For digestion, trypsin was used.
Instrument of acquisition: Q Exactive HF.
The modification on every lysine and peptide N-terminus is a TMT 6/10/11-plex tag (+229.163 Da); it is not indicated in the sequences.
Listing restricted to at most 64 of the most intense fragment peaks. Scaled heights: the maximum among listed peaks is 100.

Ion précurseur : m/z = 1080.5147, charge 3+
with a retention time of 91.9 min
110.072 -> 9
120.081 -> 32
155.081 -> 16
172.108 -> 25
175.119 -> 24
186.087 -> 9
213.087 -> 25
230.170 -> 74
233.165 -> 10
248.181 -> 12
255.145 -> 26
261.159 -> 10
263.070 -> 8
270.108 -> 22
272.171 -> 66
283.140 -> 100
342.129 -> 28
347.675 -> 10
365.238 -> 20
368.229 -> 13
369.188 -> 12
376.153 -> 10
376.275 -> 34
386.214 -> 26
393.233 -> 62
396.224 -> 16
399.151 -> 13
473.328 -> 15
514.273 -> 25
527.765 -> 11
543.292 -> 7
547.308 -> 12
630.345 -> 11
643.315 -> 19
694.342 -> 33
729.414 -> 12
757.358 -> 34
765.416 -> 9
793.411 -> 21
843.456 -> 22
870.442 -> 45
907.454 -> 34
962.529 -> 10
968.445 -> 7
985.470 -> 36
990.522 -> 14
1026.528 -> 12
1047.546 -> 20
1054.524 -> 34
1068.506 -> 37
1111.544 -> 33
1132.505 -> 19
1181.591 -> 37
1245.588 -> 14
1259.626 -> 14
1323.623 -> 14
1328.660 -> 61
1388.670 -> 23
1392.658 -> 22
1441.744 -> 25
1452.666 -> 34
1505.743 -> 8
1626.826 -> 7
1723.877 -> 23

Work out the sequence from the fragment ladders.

For the precursor at m/z 1080.5147 in charge state 3+, the neutral mass is 3238.522 Da.

y-ion series, C-terminus onward, starting at 19.018 (water plus a proton):
y1 175.119: +156.101 = R
y2 272.171: +97.052 = P
y3 386.214: +114.043 = N
y4 514.273: +128.059 = Q
y5 643.315: +129.042 = E
y6 757.358: +114.043 = N
y7 870.442: +113.084 = L/I
y8 985.470: +115.028 = D
y9 1132.505: +147.035 = M(+15.99)
y10 1245.588: +113.083 = L/I
y11 1392.658: +147.070 = F
y12 1505.743: +113.085 = L/I
MH+ minus the last y ion: 1733.79 = an open gap

b ions: N-terminus first, starting mass one proton (1.007):
b1 393.233: +392.226 = Y with the terminal +229.16
b3 547.308: +154.075 = a gap (could be G + P, in either order)
b4 694.342: +147.034 = M(+15.99)
b5 793.411: +99.069 = V
b6 907.454: +114.043 = N
b7 1054.524: +147.070 = F
b8 1111.544: +57.020 = G
b10 1323.623: +212.079 = a gap (could be D + P, in either order)
b11 1452.666: +129.043 = E

Joining the ladders at b 1452.666 and y 1505.743: 282.13 = an open gap

That gives Y{154.075}M(ox)VNFG{212.079}E{282.13}LFLM(ox)DLNEQNPR; these steps do not settle the rest. Leu and Ile weigh the same, so both are written L.

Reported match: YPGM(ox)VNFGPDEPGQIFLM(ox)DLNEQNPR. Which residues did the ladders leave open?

Gap 154.075 -> PG (154.074)
Gap 212.079 -> PD (212.080)
Gap 282.13 -> PGQ (282.133)
The whole peptide comes to 3238.527 Da, against 3238.522 measured.

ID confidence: 99%
Marked peaks: 175.119 [y1] | 272.171 [y2] | 386.214 [y3] | 514.273 [y4] | 643.315 [y5] | 757.358 [y6] | 870.442 [y7] | 985.470 [y8] | 1132.505 [y9] | 1245.588 [y10] | 1392.658 [y11] | 1505.743 [y12] | 393.233 [b1] | 547.308 [b3] | 694.342 [b4] | 793.411 [b5] | 907.454 [b6] | 1054.524 [b7] | 1111.544 [b8] | 1323.623 [b10] | 1452.666 [b11] | 255.145 [y2-NH3] | 369.188 [y3-NH3] | 968.445 [y8-NH3] | 1068.506 [y9-CH4SO] | 1181.591 [y10-CH4SO] | 1328.660 [y11-CH4SO] | 1441.744 [y12-CH4SO] | 1626.826 [y14-CH4SO] | 1723.877 [y15-CH4SO] | 630.345 [b4-CH4SO] | 729.414 [b5-CH4SO] | 843.456 [b6-CH4SO] | 990.522 [b7-CH4SO] | 1047.546 [b8-CH4SO] | 1259.626 [b10-CH4SO] | 1388.670 [b11-CH4SO] | 365.238 [a1] | 765.416 [a5] | 1026.528 [a7] | 155.081 [int PG] | 186.087 [int GQ] | 213.087 [int PD] | 233.165 [int IF-CO] | 261.159 [int IF] | 263.070 [int M(ox)D] | 270.108 [int GPD] | 283.140 [int PGQ] | 342.129 [int PDE] | 376.153 [int LM(ox)D] | 396.224 [int PGQI] | 399.151 [int GPDE] | 543.292 [int PGQIF] | 120.081 [F immonium] | 230.170 [intact tag]